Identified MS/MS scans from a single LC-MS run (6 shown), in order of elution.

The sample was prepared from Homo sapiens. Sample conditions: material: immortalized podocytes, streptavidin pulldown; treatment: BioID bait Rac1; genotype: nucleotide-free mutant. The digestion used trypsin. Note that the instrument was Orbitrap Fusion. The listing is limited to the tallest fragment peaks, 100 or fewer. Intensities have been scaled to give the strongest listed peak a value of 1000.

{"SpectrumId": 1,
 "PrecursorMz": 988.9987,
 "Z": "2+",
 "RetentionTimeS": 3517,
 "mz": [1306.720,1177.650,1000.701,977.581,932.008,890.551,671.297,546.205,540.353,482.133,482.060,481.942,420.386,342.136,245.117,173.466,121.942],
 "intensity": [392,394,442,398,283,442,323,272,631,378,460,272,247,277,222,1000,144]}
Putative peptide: DAAQGEVEAESPGPVPAKPK
Probability: 90%
Formula: C85H137N23O31
Error: -1.1 ppm
Neutral mass: 1975.983 Da
Fragment assignments: 540.353: y5 | 671.297: b7 | 890.551: y9 | 977.581: y10 | 1177.650: y12 | 1306.720: y13

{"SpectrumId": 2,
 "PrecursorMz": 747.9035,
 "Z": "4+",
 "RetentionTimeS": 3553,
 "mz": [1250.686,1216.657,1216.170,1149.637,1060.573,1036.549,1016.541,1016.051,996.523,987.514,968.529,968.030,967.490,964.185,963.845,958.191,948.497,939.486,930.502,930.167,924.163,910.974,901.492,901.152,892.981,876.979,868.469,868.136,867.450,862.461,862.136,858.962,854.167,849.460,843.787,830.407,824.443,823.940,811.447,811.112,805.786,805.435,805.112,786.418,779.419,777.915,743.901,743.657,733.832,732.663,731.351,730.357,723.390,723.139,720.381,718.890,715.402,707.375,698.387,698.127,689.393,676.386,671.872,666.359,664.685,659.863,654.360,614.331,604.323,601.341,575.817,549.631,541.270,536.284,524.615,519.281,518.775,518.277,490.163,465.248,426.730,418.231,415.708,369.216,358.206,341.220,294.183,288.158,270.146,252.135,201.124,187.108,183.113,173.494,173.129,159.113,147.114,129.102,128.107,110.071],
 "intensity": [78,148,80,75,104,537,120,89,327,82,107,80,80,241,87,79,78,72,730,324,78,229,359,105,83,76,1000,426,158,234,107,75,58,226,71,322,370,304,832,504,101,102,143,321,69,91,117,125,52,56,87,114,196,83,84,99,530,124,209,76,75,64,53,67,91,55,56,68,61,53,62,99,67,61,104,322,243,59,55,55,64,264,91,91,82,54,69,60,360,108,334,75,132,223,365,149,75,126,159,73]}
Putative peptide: VTSVGNPTIKPHSVPSHTLPSHPVTPSSK
Probability: 99%
Formula: C132H214N38O41
Error: +0.7 ppm
Neutral mass: 2987.585 Da
Fragment assignments: 110.071: imm(H) | 129.102: y1-18 | 147.114: y1 | 159.113: int SV-28 | 173.129: a2 | 183.113: b2-18 | 187.108: int SV | 201.124: b2 | 270.146: b3-18 | 288.158: b3 | 358.206: y7^2 | 369.216: b4-18 | 418.231: y4 | 426.730: y8^2 | 518.277: int PHSVP | 518.775: y10^2 | 519.281: y5 | 524.615: y15^3 | 536.284: int PSHTL | 541.270: b6-17 | 659.863: b13^2 | 664.685: y19^3 | 707.375: y20^3 | 715.402: y7 | 723.139: y28^4 | 723.390: y28^4+i | 743.657: p-17^4 | 743.901: p-17^4+i | 786.418: y15^2 | 811.112: y23^3 | 811.447: y23^3+i | 868.136: y25^3 | 868.469: y25^3+i | 901.152: y26^3 | 930.167: y27^3 | 930.502: y27^3+i | 939.486: y9 | 963.845: y28^3 | 964.185: y28^3+i | 968.030: b19-18^2 | 968.529: b19-17^2 | 987.514: y19-18^2 | 996.523: y19^2 | 1036.549: y10 | 1060.573: y20^2 | 1149.637: y11 | 1216.170: y23^2 | 1250.686: y12

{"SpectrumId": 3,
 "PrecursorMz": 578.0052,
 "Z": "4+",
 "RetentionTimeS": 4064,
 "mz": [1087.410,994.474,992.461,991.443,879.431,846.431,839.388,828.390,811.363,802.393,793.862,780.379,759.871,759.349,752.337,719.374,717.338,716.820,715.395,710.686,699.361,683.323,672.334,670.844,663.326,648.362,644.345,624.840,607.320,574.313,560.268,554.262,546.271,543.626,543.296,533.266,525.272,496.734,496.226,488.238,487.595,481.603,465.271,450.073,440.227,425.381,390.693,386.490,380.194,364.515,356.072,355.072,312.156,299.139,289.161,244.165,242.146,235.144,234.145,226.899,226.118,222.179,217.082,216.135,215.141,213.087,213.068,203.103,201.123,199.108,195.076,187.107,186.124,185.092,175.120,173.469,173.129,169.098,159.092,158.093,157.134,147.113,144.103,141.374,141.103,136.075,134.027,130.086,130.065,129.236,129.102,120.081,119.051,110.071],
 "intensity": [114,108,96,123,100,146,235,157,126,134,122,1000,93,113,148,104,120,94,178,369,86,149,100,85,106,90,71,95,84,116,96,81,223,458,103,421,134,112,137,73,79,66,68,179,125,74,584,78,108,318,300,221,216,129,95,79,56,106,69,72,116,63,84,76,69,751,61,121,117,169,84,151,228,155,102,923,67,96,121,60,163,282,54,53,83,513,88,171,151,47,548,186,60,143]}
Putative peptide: EDETKPEDC(cm)IPDVPGNEHAR
Probability: 90%
Formula: C94H145N27O39S
Error: +0.1 ppm
Neutral mass: 2307.992 Da
Fragment assignments: 110.071: imm(H) | 158.093: y1-17 | 175.120: y1 | 217.082: a2 | 364.515: y10^3 | 390.693: y7^2 | 440.227: y8^2 | 546.271: y10^2 | 683.323: y6 | 780.379: y7 | 994.474: y9

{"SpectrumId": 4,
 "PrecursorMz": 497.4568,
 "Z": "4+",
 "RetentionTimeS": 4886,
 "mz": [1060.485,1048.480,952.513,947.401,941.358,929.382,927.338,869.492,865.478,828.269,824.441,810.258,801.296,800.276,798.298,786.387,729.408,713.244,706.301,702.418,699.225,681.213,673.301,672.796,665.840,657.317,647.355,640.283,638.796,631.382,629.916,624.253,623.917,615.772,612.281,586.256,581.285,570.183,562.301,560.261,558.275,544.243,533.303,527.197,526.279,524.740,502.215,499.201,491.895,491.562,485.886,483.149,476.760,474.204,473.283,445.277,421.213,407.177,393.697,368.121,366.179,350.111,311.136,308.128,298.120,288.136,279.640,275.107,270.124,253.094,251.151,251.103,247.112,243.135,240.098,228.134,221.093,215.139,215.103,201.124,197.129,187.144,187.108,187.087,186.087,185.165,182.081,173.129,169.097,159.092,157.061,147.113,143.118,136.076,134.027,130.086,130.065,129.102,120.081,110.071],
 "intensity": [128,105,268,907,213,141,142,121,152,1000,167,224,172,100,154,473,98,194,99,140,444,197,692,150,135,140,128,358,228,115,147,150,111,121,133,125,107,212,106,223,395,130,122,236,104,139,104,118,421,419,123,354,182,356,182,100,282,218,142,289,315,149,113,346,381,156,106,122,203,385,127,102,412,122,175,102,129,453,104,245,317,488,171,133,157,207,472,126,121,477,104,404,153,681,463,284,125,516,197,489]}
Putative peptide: VDDHDSEEIC(cm)LDHLC(cm)K
Probability: 99%
Formula: C80H123N21O34S2
Error: -0.1 ppm
Neutral mass: 1985.798 Da
Fragment assignments: 110.071: imm(H) | 129.102: y1-18 | 130.086: y1-17 | 147.113: y1 | 187.108: a2 | 215.103: b2 | 279.640: y4^2 | 308.128: y2 | 366.179: int LDH | 368.121: int DDH | 393.697: y6^2 | 421.213: y3 | 474.204: y7^2 | 483.149: int DDHD | 527.197: int C(cm)LDH | 558.275: y4 | 586.256: y9-18^2 | 629.916: y15^3 | 673.301: y5 | 786.387: y6 | 798.298: b7 | 927.338: b8 | 929.382: y7-18 | 947.401: y7 | 1060.485: y8

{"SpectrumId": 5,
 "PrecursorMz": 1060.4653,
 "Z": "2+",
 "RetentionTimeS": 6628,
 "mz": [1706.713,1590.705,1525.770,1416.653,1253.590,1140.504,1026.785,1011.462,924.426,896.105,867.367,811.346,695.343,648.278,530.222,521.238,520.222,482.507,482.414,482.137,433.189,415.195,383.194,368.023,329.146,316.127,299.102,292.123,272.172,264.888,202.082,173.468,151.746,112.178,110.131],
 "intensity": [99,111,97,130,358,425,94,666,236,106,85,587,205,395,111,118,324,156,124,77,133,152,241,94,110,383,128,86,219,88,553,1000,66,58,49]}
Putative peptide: NSNVDSSYLESLYQSC(cm)PR
Probability: 99%
Formula: C88H134N24O35S
Error: -0.2 ppm
Neutral mass: 2118.916 Da
Fragment assignments: 202.082: b2 | 272.172: y2 | 299.102: b3-17 | 316.127: b3 | 329.146: int NVD | 415.195: b4 | 433.189: y3 | 520.222: y4 | 530.222: b5 | 648.278: y5 | 811.346: y6 | 924.426: y7 | 1011.462: y8 | 1140.504: y9 | 1253.590: y10 | 1416.653: y11 | 1590.705: y13

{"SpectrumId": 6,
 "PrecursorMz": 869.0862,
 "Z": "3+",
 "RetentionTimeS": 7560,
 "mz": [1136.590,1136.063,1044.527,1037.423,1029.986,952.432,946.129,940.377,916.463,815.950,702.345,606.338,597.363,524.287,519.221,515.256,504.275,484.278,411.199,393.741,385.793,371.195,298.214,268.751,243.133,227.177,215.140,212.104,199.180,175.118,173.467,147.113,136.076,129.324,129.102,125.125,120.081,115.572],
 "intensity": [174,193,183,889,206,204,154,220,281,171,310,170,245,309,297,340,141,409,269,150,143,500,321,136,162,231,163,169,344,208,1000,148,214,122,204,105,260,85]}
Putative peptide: LEQILPNAQLVFSDPSQC(cm)DSNTK
Probability: 90%
Formula: C111H177N29O41S
Error: -0.4 ppm
Neutral mass: 2604.237 Da
Fragment assignments: 120.081: imm(F) | 129.102: y1-18 | 147.113: y1 | 215.140: a2 | 243.133: b2 | 371.195: b3 | 411.199: int PNAQ | 484.278: b4 | 519.221: y9^2 | 524.287: int PNAQL | 597.363: b5 | 940.377: y8 | 1037.423: y9